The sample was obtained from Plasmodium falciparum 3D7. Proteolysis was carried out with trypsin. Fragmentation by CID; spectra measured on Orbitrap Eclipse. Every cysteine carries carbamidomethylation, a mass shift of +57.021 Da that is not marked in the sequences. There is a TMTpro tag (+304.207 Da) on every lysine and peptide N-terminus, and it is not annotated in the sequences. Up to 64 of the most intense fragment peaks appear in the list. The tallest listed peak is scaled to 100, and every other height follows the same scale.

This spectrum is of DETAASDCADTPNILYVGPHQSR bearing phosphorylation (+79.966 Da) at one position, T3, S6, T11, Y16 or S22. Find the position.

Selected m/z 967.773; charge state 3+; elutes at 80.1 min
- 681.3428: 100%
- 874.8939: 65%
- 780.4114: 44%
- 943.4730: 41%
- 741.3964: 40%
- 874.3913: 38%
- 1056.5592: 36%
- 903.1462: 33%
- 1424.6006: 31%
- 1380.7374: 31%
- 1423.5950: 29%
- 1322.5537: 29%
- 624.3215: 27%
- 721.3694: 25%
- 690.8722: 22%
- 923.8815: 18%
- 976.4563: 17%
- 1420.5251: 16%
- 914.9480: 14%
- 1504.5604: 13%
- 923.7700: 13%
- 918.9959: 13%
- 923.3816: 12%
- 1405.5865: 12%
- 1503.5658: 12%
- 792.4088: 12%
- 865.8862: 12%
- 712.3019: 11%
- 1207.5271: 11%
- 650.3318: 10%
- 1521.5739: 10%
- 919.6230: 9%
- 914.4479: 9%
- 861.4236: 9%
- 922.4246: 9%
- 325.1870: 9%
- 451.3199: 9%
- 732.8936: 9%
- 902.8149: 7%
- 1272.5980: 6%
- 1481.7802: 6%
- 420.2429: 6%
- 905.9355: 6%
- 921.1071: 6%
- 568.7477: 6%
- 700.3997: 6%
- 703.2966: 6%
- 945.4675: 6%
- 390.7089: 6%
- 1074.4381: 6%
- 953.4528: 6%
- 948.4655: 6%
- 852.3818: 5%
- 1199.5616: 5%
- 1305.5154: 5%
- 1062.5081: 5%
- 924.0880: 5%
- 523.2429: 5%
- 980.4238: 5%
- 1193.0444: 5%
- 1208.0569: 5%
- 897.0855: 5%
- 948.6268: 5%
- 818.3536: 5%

The answer is S6, corresponding to DETAAS[+79.9663]DCADTPNILYVGPHQSR. Agreement with b_3 at 650.3318, b_4 at 721.3694 and b_5 at 792.4088 is found for S6 but not for T3. There is a fit between y_13^2+ at 741.3964, y_16^2+ at 914.4479 and b_10 at 1420.5251 and S6, and none between y_13^2+ at 741.3964, y_16^2+ at 914.4479 and b_10 at 1420.5251 and T11. y_13^2+ at 741.3964, y_8 at 943.4730 and y_9 at 1056.5592 can be explained by S6 but not by Y16.

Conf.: confident
Peak labels:
681.3428	y_6
780.4114	y_7
943.4730	y_8
741.3964	y_13^2+
1056.5592	y_9
1424.6006	b_11-H3PO4 13C
1380.7374	y_12
1423.5950	b_11-H3PO4
1322.5537	b_10-H3PO4
624.3215	y_5
721.3694	b_4
690.8722	y_12^2+
976.4563	b_7-H3PO4
1420.5251	b_10
914.9480	y_16^2+ 13C
1504.5604	b_11-H2O 13C
1503.5658	b_11-H2O
792.4088	b_5
1207.5271	b_9-H3PO4
650.3318	b_3
1521.5739	b_11
914.4479	y_16^2+
861.4236	b_6-H3PO4
325.1870	internal PNI
1481.7802	y_13
420.2429	b_1
905.9355	y_16-NH3^2+
700.3997	internal PNILYV
390.7089	y_7^2+
1074.4381	b_7